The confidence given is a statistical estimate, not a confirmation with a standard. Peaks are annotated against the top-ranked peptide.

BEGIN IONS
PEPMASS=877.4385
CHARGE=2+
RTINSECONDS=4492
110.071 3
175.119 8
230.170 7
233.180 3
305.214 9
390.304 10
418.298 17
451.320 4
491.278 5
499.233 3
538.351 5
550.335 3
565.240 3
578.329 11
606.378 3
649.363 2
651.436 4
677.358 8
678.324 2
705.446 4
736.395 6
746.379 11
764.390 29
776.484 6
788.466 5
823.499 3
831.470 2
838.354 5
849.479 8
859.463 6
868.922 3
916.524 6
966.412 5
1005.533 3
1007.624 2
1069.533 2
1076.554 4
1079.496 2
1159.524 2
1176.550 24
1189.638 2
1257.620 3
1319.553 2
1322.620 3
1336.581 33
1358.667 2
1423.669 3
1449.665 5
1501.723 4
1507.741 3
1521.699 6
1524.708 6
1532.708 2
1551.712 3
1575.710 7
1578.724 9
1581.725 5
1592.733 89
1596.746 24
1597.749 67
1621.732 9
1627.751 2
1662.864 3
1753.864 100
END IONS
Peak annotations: y1 at 175.119 | y4 at 565.240 | y5 at 678.324 | y6 at 838.354 | y7 at 966.412 | y8 at 1079.496 | y9 at 1176.550 | y10 at 1336.581 | b1 at 418.298 | b2 at 578.329 | b4 at 788.466 | b5 at 916.524 | b6 at 1076.554 | b7 at 1189.638 | y9-NH3 at 1159.524 | y10-NH3 at 1319.553 | a1 at 390.304 | a2 at 550.335 | precursor-NH3^2 at 868.922 | precursor at 1753.864 | internal-C[Carbamidomethyl]PLQ at 499.233 | intact tag at 305.214
Interpretation: [TMTpro]-IC[Carbamidomethyl]PLQC[Carbamidomethyl]IC[Carbamidomethyl]TER (very high)
Mods: a TMTpro tag on the N-terminus, carbamidomethylation on C2, carbamidomethylation on C6 and carbamidomethylation on C8
Elemental formula: C66[13C]7H125N19[15N]2O22S3
Explained intensity: 40%
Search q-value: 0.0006
Observed mass: 1752.862 Da

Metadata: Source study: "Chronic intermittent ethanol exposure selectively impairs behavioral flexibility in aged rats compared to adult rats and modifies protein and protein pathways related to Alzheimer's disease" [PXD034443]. The sample was obtained from Rattus norvegicus. Sample conditions: material: hippocampus; time: young adult (8 weeks old at start); tmt mix: ethanol gavage and water gavage rats; fraction: 8. The protease here was trypsin. The peptides were measured on Q Exactive HF.